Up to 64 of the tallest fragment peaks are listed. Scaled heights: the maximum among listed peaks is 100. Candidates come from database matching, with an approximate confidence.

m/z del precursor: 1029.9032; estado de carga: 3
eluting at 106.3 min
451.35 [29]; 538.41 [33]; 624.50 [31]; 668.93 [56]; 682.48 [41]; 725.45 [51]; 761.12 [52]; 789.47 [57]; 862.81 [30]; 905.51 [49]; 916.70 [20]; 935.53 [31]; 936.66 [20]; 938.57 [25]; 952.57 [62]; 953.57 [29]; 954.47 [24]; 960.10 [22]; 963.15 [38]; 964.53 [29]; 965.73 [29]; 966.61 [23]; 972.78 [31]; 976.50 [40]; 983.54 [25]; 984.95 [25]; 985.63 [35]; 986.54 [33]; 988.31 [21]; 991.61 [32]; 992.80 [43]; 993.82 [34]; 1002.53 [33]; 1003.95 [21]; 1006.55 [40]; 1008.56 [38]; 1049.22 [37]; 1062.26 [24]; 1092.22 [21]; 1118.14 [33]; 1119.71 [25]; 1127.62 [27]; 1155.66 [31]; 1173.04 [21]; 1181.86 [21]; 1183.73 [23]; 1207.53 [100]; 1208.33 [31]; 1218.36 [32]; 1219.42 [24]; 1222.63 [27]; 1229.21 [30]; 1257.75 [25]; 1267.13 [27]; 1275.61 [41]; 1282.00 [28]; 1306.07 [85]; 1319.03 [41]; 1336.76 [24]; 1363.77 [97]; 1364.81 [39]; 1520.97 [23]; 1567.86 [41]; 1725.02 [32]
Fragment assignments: 451.35 (y1), 538.41 (y2), 682.48 (y9++), 725.45 (b12++), 761.12 (b13++), 789.47 (b14++), 862.81 (b15++), 905.51 (y5), 984.95 (b17++), 1006.55 (y6), 1008.56 (b7), 1092.22 (b19++), 1119.71 (y7), 1267.13 (b22-H2O++ or b22-NH3++), 1275.61 (b22++), 1319.03 (b23++), 1336.76 (b11), 1363.77 (y9), 1364.81 (y9 isotope), 1520.97 (b13), 1567.86 (y11), 1725.02 (b15)
Proposed peptides:
1) [TMTpro]-TSTSLTIGSLALAGM[Oxidation]PFLTGFYSK[TMTpro] (confidence 0.90)
Calculated mass: 3086.6859 Da
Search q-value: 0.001
Protein: NADH-ubiquinone oxidoreductase chain 5 (MT-ND5, P03915)
Order not shown by the fragments: T1-I7, G8-A11, P16-F17, G20-Y22

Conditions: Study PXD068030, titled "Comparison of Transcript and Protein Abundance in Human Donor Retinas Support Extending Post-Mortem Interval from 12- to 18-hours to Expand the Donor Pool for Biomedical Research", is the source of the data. Sample organism: Homo sapiens. Recorded for this sample: material: retina (macular punch inferior to fovea); mixed in multiplex: post-mortem interval 12 h and 18 h, 7 donors; fraction: high pH fraction 40% acetonitrile. Peptides were produced with trypsin as the protease. The instrument in this experiment was Orbitrap Eclipse; ions were fragmented by CID. MS2 resolution: low (0.5 m/z tolerance).